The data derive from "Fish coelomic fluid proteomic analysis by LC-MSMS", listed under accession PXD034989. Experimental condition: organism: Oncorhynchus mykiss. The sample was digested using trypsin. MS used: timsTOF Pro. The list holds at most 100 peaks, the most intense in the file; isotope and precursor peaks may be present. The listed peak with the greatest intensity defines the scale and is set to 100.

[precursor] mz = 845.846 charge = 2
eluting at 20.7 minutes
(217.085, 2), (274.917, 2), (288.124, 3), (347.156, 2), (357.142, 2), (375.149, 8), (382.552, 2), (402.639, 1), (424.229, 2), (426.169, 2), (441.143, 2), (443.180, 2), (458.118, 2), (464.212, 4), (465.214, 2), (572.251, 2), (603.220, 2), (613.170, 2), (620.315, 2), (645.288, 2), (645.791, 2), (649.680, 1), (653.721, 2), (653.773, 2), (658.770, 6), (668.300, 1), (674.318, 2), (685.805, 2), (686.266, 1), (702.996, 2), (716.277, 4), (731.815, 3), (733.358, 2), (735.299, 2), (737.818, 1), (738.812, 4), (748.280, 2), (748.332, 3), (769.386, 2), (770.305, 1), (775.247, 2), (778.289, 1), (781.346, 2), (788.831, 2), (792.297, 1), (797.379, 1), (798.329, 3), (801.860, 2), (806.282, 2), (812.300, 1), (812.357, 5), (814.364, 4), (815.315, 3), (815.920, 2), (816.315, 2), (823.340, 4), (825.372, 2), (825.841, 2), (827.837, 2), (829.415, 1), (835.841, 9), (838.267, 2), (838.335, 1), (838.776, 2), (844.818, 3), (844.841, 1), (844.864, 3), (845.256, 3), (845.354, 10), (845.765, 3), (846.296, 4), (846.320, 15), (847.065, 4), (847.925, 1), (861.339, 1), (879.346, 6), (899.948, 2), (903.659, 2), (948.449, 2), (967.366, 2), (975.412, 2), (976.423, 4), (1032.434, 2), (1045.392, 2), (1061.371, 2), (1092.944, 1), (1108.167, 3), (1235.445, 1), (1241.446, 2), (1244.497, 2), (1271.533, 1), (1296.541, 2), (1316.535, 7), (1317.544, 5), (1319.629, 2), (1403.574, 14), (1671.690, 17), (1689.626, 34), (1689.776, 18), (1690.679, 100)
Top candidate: TDASPDEYGSGFSSDR, 90%
Modified residues: none
Elemental formula: C69H99N19O31
Calculated monoisotopic mass: 1689.6754 Da
Explained intensity: 40%
From protein: Ig-like domain-containing protein (LOC110487111, A0A8K9XLN1)
Residues: 70-85
Observed mass: 1689.677 Da
Residues whose order the peaks leave open: T1-D2, P5-E7, G9-S10, G11-F12, S13-R16
What each peak is:
464.212: y4
668.300: y6
812.357: y8
975.412: y9
1316.535: y12
658.770: y12++
1403.574: y13
737.818: y14++
217.085: b2
288.124: b3
375.149: b4
716.277: b7
879.346: b8
357.142: b4-H2O
861.339: b8-H2O
347.156: a4
1690.679: prec
465.214: y4 iso1
1317.544: y12 iso1